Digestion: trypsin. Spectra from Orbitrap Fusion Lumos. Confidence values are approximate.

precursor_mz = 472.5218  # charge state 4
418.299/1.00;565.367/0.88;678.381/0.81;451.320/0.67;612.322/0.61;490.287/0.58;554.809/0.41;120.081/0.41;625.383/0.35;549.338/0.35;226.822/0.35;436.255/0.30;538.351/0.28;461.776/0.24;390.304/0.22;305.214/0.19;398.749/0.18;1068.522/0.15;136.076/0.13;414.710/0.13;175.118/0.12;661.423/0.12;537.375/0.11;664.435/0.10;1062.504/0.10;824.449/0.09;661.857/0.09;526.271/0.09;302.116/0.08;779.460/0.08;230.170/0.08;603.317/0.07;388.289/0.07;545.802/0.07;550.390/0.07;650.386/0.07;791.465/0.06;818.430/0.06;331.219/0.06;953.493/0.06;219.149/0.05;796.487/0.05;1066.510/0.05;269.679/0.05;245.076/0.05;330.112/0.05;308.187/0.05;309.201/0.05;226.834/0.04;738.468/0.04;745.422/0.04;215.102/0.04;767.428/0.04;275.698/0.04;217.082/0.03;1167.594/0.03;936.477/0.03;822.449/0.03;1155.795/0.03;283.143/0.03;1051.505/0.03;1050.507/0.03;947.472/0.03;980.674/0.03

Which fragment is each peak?
imm(F) = 120.081, y1+ = 175.118, internal VD = 215.102, internal DE-CO = 217.082, internal DE = 245.076, cleaved tag = 305.214, y5+++ = 308.187, a1+ = 390.304, b1+ = 418.299, y5++ = 461.776, y6++ = 490.287, a2+ = 537.375, y7-H2O++ = 545.802, y7++ = 554.809, b2+ = 565.367, y8-H2O++ = 603.317, y8++ = 612.322, y9++ = 661.857, b3+ = 664.435, y3+ = 738.468, b4+ = 779.460

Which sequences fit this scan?
  (+304.21)-IFVDEGPSMK(+304.21)R	firm